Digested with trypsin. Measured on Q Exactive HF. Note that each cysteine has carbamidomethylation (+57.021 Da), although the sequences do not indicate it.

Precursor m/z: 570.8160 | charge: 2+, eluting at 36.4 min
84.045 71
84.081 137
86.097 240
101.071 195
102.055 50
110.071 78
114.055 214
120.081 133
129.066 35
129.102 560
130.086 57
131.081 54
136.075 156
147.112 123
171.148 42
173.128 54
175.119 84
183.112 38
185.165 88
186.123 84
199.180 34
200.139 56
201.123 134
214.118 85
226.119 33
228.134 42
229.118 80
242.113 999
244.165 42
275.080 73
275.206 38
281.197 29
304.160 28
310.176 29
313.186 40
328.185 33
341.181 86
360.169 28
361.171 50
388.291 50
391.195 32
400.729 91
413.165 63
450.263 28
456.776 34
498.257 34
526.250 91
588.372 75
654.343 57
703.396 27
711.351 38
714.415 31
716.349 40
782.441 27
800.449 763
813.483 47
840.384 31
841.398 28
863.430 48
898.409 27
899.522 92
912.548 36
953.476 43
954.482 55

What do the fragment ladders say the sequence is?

At charge 2+, a precursor m/z of 570.8160 gives a neutral mass of 1139.617 Da.

y series | from C-terminus | start H2O + H+ (19.018):
y1 147.112: +128.094 = K
y2 275.206: +128.094 = K
y3 388.291: +113.085 = L/I
y5 588.372: +200.081 = a gap that may be A + E (this step gives no order)
y6 703.396: +115.024 = D
y7 800.449: +97.053 = P
y8 899.522: +99.073 = V
Between the last y ion and the whole peptide (MH+): 241.10 = an unread stretch

b series from the N-terminal end, starting value H+ (1.007):
b1 114.055: +113.048 = A with the terminal +42.01
b2 242.113: +128.058 = Q
b3 341.181: +99.068 = V

Result: (ac)-AQVPD(200.081 Da)LKK, incomplete where a mass is shown. Leu and Ile weigh the same, so both are written L.

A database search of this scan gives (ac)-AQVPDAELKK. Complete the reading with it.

AE weighs 200.080, for the gap of 200.081.
The whole peptide comes to 1139.619 Da, against 1139.617 measured.

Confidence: almost certain
Fragment annotation:
| m/z | ion |
|---|---|
| 84.05 | Imm-E-H2O |
| 84.08 | Imm-K-NH3 |
| 86.10 | Imm-L/I |
| 101.07 | Imm-Q |
| 102.06 | Imm-E |
| 114.06 | b1 |
| 129.10 | y1-H2O |
| 130.09 | y1-NH3 |
| 147.11 | y1 |
| 200.14 | QV-CO internal |
| 214.12 | a2 |
| 228.13 | QV internal |
| 242.11 | b2 |
| 275.21 | y2 |
| 313.19 | a3 |
| 341.18 | b3 |
| 388.29 | y3 |
| 400.73 | y7++ |
| 413.17 | PDAE internal |
| 450.26 | y8++ |
| 526.25 | PDAEL internal |
| 588.37 | y5 |
| 654.34 | PDAELK internal |
| 703.40 | y6 |
| 782.44 | y7-H2O |
| 800.45 | y7 |
| 899.52 | y8 |